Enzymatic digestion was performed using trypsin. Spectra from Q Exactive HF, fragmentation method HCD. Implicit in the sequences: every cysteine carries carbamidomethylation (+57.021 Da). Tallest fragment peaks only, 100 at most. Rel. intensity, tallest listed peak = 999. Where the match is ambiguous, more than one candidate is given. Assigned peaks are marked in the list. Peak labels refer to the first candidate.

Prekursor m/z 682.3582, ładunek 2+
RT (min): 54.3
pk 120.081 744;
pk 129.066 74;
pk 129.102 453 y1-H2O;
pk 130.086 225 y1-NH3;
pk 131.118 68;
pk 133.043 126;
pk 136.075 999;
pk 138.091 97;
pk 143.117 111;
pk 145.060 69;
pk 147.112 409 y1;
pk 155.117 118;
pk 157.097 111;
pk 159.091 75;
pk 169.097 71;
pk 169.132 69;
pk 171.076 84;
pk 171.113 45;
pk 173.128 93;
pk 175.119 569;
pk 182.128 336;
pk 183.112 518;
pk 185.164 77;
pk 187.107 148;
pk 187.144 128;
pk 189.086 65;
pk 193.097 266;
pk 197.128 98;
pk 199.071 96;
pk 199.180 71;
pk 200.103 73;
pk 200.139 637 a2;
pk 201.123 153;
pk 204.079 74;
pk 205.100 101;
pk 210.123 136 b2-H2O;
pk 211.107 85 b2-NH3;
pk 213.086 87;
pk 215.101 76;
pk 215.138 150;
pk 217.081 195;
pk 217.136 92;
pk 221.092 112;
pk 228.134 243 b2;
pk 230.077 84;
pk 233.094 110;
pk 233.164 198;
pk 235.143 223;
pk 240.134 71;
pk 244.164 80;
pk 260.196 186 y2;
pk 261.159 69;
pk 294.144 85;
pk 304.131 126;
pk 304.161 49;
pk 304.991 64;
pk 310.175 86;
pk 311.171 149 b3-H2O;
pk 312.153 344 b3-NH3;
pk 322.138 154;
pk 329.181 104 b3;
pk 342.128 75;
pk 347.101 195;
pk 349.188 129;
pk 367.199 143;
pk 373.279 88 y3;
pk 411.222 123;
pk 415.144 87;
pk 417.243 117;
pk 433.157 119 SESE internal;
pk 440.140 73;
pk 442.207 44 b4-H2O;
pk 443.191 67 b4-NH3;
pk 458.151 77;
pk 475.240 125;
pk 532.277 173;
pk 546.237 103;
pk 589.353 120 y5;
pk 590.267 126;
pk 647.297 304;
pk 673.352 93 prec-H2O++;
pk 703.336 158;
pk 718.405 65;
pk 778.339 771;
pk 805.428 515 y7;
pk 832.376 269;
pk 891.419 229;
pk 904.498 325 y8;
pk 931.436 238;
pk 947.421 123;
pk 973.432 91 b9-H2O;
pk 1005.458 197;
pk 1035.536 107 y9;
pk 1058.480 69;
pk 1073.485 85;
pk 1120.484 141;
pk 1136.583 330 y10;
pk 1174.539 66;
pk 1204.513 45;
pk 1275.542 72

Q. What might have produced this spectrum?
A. QVTMVSESEILK - 99%
Another precursor seems to contribute: GSTDNLMDDIER (2+, m/z 683.30): b2 (145.06) | y1 (175.12) | y2 (304.16) | y3 (417.24) | y5 (647.30) | y6 (778.34) | y7 (891.42) | y8 (1005.46) | y9 (1120.48)